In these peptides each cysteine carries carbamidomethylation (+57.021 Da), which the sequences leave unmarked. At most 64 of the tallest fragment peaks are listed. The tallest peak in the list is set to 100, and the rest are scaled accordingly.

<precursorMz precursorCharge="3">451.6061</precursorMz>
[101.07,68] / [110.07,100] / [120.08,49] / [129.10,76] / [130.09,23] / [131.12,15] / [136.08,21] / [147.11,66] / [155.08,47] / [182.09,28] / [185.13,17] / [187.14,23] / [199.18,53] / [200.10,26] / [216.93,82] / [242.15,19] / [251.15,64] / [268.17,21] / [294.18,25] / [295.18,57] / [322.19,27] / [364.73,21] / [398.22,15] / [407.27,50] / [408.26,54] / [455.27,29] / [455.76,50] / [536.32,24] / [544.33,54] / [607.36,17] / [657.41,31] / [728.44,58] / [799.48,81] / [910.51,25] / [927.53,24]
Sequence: QAIIQAALHLFK (confidence 0.99)
Molecular formula: C64H105N17O15 | Mass error: -0.8 ppm | Matched intensity: 80% | Source protein: Transcriptional regulator (TetR family) (SMU_1361c, Q8DTH8) | Protein positions: 13-24 | Precursor neutral mass: 1351.796 Da
Fragment annotation: y1 (147.11), y2 (294.18), y3 (407.27), y4 (544.33), y5 (657.41), y6 (728.44), y6++ (364.73), y7 (799.48), y8 (927.53), b2 (200.10), y1-H2O (129.10), y1-NH3 (130.09), y8-NH3 (910.51), y8-NH3++ (455.76), b2-H2O (182.09), b3-H2O (295.18), b4-H2O (408.26), b5-H2O (536.32), b6-H2O (607.36), a1 (101.07), internal AI (185.13), internal IQ (242.15), internal LH (251.15), internal ALH (322.19), internal HLF (398.22), imm H (110.07), imm F (120.08)

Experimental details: Organism of origin: Streptococcus mutans serotype C. Sample conditions: material: cytoplasmic membrane; medium: Terleckyj defined medium; genotype: srtA deletion. Proteolytic enzyme: trypsin. Mass spectrometer: Q Exactive HF.